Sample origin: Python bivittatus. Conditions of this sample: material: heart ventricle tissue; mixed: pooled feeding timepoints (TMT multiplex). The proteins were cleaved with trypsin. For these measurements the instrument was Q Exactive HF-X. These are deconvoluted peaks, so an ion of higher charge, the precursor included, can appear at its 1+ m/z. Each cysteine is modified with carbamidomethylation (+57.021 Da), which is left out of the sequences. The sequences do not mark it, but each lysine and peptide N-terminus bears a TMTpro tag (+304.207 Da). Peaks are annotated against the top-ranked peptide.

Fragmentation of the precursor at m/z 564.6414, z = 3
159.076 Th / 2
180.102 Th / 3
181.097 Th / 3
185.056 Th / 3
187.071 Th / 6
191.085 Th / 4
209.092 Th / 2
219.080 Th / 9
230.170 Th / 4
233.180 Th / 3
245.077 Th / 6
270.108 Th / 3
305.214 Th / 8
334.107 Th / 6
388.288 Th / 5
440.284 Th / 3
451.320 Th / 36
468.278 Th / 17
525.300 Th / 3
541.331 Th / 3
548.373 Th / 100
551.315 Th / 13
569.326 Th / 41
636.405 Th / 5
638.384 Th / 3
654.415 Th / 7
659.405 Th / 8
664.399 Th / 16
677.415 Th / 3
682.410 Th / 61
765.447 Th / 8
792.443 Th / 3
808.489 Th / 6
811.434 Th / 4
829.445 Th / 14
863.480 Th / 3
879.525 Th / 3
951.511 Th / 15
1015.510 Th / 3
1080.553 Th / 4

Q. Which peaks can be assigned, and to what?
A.
m/z 159.08: internal AD-CO
m/z 187.07: internal AD
m/z 191.09: internal M[Oxidation]A-CO
m/z 219.08: internal M[Oxidation]A
m/z 245.08: internal DE
m/z 305.21: whole tag
m/z 334.11: internal M[Oxidation]AD
m/z 440.28: a1
m/z 451.32: y1
m/z 468.28: b1
m/z 541.33: a2
m/z 548.37: y2
m/z 551.32: b2-H2O
m/z 569.33: b2
m/z 654.42: a3
m/z 659.41: y3-H2O
m/z 664.40: b3-H2O
m/z 677.42: y3
m/z 682.41: b3
m/z 765.45: b4-CH4SO
m/z 792.44: y4
m/z 811.43: b4-H2O
m/z 829.45: b4
m/z 863.48: y5
m/z 951.51: b6-CH4SO
m/z 1015.51: b6
m/z 1080.55: b7-CH4SO

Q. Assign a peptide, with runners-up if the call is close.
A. YTLM[Oxidation]ADEPK
ID confidence: 99%
Other candidates: none in contention

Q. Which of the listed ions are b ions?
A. b1, b2, b3, b4 and b6.